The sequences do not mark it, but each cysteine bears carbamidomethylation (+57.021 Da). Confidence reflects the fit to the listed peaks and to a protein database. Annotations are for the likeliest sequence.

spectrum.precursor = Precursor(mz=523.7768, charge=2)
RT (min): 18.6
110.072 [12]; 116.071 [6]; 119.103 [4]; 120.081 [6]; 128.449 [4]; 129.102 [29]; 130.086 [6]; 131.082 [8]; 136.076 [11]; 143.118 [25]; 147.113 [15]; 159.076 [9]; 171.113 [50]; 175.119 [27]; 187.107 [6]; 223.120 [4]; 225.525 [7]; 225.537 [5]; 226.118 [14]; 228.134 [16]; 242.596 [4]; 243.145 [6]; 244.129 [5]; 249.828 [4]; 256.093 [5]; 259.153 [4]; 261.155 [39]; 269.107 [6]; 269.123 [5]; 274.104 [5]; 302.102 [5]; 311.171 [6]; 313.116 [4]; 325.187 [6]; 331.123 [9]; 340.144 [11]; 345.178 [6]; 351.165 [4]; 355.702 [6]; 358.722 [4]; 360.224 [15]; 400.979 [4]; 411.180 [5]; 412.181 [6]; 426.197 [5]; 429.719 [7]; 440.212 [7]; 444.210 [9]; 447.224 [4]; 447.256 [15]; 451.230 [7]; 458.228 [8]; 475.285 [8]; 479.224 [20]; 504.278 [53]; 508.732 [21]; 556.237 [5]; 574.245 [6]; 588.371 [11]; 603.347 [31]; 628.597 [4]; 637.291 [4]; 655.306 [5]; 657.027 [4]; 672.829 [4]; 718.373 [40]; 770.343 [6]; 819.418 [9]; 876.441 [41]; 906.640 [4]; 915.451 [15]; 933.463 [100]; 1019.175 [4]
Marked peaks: {"y1-H2O": 129.102, "y1-NH3": 130.086, "int(GT-CO)": 131.082, "a2": 143.118, "y1": 147.113, "int(GT)": 159.076, "b2": 171.113, "int(SV)": 187.107, "b3": 228.134, "y2-H2O": 243.145, "y2-NH3": 244.129, "int(GTD-H2O)": 256.093, "y2": 261.155, "int(GTD)": 274.104, "b4-H2O": 311.171, "int(GGTD)": 331.123, "y3": 360.224, "b5-H2O": 426.197, "y9-H2O 2+": 429.719, "b5": 444.210, "y4": 447.256, "y10-H2O 2+": 458.228, "y5": 504.278, "y6": 603.347, "y7": 718.373, "y8": 819.418, "y9": 876.441, "y10-H2O": 915.451, "y10": 933.463}
First choice: LGGTDVGSVNK [high]
Mods: none
Molecular formula: C43H75N13O17
Precursor error: -1.3 ppm
Matched intensity: 65%
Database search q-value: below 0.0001
Observed mass: 1045.539 Da

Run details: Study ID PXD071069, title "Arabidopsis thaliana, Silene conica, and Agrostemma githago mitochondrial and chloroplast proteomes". Recorded for this sample: organism: Arabidopsis thaliana; strain: Col-0; material: purified chloroplasts from rosette leaves; time: about 9 weeks after sowing; medium: potting mix, short day (10 h light); extract: PreOmics iST lysis, S-trap tryptic digest. Enzyme used for proteolysis: trypsin. The peptide ions were fragmented by HCD; the mass spectrometer was Q Exactive HF.